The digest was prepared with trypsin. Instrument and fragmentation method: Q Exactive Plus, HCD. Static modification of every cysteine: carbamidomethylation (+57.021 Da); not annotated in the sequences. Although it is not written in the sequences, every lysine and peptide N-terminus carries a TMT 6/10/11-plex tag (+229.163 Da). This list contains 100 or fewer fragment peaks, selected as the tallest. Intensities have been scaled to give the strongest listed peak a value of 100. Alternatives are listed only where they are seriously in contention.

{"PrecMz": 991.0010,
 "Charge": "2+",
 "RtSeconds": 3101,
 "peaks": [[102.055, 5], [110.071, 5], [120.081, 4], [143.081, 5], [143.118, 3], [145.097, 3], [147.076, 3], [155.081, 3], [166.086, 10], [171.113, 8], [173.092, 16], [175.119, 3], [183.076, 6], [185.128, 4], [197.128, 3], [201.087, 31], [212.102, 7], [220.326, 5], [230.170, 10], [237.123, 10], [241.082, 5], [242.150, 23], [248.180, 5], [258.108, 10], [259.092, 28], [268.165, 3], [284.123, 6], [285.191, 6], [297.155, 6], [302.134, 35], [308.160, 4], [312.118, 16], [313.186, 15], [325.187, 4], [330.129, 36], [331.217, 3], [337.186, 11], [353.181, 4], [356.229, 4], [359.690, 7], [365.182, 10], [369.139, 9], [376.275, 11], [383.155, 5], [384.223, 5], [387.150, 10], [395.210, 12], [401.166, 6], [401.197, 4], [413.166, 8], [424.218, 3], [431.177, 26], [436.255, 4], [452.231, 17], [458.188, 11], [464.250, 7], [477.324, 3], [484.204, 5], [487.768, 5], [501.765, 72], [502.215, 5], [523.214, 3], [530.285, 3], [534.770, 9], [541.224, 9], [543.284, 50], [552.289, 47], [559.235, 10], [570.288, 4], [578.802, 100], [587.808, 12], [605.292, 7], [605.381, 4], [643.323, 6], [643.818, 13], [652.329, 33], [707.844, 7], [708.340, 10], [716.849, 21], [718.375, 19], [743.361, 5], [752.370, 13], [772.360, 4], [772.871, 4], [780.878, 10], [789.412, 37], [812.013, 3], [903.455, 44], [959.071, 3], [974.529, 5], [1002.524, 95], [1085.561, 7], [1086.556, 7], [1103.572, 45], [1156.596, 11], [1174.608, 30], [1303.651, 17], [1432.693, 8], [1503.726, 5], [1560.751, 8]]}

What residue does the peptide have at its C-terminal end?
Phenylalanine, written F.

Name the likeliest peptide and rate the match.
* TNCLANVTAEEAGLAAF (99%)

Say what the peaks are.
imm(E) at 102.055, imm(F) at 120.081, y(1) at 166.086, tag ion at 230.170, y(2) at 237.123, int AGL at 242.150, int EAG at 258.108, int TAE-H2O at 284.123, int TAE at 302.134, y(3) at 308.160, int AEE-H2O at 312.118, int AGLA at 313.186, int AEE at 330.129, b(1) at 331.217, int EEAG at 387.150, int AEEA at 401.166, int TAEE at 431.177, b(3) at 605.292, b(4) at 718.375, b(5) at 789.412, b(6) at 903.455, a(7) at 974.529, b(7) at 1002.524, b(8)-H2O at 1085.561, b(8)-H2O M+1 at 1086.556, b(8) at 1103.572, b(9)-H2O at 1156.596, b(9) at 1174.608, b(10) at 1303.651, b(11) at 1432.693, b(12) at 1503.726, b(13) at 1560.751

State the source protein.
Peptidase M16 (E8L03_09480, A0ABX6NEW2), residues 739 to 755 (other genes whose proteins hold it: 1).